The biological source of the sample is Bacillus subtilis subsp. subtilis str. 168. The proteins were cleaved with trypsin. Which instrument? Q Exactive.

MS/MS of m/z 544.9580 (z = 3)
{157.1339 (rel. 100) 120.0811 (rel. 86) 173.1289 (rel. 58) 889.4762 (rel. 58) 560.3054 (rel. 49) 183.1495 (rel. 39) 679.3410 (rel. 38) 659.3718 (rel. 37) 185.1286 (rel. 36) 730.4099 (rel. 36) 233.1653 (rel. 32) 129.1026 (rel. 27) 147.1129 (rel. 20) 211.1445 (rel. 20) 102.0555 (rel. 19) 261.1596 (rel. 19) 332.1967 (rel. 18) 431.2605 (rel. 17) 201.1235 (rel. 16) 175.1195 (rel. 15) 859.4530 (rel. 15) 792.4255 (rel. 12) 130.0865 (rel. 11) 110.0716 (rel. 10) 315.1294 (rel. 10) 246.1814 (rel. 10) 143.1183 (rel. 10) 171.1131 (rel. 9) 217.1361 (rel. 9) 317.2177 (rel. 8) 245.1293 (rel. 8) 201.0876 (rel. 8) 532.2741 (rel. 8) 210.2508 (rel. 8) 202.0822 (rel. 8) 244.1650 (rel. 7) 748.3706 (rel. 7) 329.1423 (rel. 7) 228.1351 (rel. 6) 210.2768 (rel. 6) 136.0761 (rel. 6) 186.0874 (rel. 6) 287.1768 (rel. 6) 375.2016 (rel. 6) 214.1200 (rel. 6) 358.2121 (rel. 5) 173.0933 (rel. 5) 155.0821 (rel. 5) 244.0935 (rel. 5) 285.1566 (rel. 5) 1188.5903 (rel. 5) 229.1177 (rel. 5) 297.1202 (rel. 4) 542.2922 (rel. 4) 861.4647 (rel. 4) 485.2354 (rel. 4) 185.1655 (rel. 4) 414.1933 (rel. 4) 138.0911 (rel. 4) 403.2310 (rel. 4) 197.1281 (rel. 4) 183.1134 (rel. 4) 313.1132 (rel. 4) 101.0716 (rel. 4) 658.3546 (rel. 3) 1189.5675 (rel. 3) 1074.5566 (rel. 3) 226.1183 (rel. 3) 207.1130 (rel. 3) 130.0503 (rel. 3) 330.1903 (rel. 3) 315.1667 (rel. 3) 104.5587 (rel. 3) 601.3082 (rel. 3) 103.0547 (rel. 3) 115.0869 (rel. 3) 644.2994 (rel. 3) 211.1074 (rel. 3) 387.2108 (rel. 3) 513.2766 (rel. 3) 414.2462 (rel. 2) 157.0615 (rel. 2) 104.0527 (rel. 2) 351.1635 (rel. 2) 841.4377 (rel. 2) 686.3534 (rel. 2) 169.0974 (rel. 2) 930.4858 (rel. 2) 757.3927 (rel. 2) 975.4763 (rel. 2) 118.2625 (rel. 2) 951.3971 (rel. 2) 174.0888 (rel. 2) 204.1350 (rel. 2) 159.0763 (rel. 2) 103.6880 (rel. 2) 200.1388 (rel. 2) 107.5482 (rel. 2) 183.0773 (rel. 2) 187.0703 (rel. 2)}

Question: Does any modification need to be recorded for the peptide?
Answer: Modifications to report: none.

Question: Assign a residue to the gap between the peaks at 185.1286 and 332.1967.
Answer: Taking the difference yields 147.0681, in agreement with phenylalanine (F), residue mass 147.0684.

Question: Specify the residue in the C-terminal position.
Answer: K = lysine.

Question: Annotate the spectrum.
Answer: 147.1129 -> y1 +K, 246.1814 -> y2 +V, 317.2177 -> y3 +A, 431.2605 -> y4 +N, 560.3054 -> y5 +E, 659.3718 -> y6 +V, 330.1903 -> y6(2+), 730.4099 -> y7 +A, 859.4530 -> y8 +E, 930.4858 -> y9 +A, 1188.5903 -> y12 +NSG, 185.1286 -> b2 +AI, 332.1967 -> b3 +F, 129.1026 -> y1-H2O, 130.0865 -> y1-NH3, 841.4377 -> y8-H2O, 542.2922 -> b5-NH3, 686.3534 -> b7-NH3, 757.3927 -> b8-NH3, 157.1339 -> a2, 143.1183 -> int(AV-CO), 171.1131 -> int(AV), 173.0933 -> int(AE-CO), 174.0888 -> int(NS-CO), 183.0773 -> int(AE-H2O), 186.0874 -> int(NA), 200.1388 -> int(LN-CO), 201.0876 -> int(AE), 201.1235 -> int(VE-CO), 202.0822 -> int(NS), 211.1074 -> int(VE-H2O), 228.1351 -> int(LN), 229.1177 -> int(VE), 233.1653 -> int(IF-CO), 244.0935 -> int(EN), 261.1596 -> int(IF), 285.1566 -> int(NAV), 297.1202 -> int(ENA-H2O), 315.1294 -> int(ENA), 315.1667 -> int(LNS), 375.2016 -> int(FLN), 102.0555 -> immonium E, 120.0811 -> immonium F

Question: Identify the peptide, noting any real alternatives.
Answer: AIFLNSGAEAVENAVK
Posterior probability: 0.99
Other candidates: none found

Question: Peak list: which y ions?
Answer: y1, y2, y3, y4, y5, y6, y7, y8, y9 and y12.

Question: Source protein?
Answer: Probable 4-aminobutyrate aminotransferase (gabT, P94427), residues 111 to 126.

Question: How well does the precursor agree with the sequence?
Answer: From the calculated m/z, 544.9579, an error of +0.2 ppm follows.